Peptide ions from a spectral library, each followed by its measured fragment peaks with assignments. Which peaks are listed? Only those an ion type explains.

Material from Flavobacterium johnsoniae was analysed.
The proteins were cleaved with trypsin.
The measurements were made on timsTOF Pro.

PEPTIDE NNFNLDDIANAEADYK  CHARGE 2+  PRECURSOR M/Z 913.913
229.091  15 <b2>
310.175  14 <y2>
376.161  58 <b3>
425.200  62 <y3>
490.205  57 <b4>
496.234  78 <y4>
575.293  19 <a5>
586.252  26 <b5-17>
603.286  43 <b5>
625.282  20 <y5>
696.313  14 <y6>
833.336  48 <b7>
848.383  33 <y15-17^2>
881.398  100 <y8>
929.396  15 <b8-17>
946.410  18 <b8>
1109.515  18 <y10>
1224.531  77 <y11>
1320.575  10 <y12-17>
1451.666  17 <y13>
1694.759  36 <y15-18>
1712.790  47 <y15>
Confidence in the match: high, 99%